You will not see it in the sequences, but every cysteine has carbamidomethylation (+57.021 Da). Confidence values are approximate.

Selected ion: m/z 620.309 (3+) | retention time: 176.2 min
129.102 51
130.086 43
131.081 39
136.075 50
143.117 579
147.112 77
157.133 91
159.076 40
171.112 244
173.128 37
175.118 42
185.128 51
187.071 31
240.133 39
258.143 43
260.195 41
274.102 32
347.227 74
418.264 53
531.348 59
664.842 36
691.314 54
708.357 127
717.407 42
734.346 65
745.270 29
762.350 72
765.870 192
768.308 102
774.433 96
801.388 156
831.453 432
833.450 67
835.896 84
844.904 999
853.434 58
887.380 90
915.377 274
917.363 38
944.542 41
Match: none found
Observed mass: 1857.905 Da

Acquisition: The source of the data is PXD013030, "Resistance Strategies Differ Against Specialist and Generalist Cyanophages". Sample details: organism: Synechococcus; treatment: cyanophage infection. Proteins were proteolysed with trypsin. Data were collected with HCD fragmentation on Q Exactive.